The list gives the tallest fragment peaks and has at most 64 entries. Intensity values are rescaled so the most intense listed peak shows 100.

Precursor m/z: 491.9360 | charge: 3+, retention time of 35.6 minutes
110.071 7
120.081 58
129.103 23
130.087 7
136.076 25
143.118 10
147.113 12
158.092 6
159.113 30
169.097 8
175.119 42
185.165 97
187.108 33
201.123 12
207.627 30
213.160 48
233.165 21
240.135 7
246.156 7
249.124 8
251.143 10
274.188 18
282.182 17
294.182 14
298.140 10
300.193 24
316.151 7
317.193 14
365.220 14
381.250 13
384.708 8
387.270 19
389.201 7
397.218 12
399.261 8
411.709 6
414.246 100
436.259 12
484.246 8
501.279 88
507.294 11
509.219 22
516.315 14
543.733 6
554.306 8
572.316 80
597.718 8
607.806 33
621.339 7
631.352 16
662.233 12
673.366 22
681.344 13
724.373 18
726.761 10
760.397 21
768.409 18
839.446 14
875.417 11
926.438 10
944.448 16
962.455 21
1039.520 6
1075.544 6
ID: LVSVLSDSTASPAAR
ID confidence: 99%
Modifications: none
Formula: C62H108N18O23
Bonds covered: 13 of 14
Species: Homo sapiens
Order taken from the database: L1-V2
Peak identities:
| m/z | ion |
|---|---|
| 175.12 | y1 |
| 246.16 | y2 |
| 317.19 | y3 |
| 414.25 | y4 |
| 207.63 | y4++ |
| 501.28 | y5 |
| 251.14 | y5++ |
| 572.32 | y6 |
| 673.37 | y7 |
| 760.40 | y8 |
| 875.42 | y9 |
| 962.46 | y10 |
| 1075.54 | y11 |
| 213.16 | b2 |
| 300.19 | b3 |
| 399.26 | b4 |
| 158.09 | y1-NH3 |
| 397.22 | y4-NH3 |
| 554.31 | y6-H2O |
| 944.45 | y10-H2O |
| 282.18 | b3-H2O |
| 381.25 | b4-H2O |
| 185.17 | a2 |
| 159.11 | internal VS-CO |
| 169.10 | internal PA |
| 187.11 | internal VS |
| 201.12 | internal LS |
| 240.14 | internal PAA |
| 298.14 | internal LSD-H2O |
| 316.15 | internal LSD |

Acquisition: Material from Homo sapiens was analysed. The spectra were recorded with HCD fragmentation.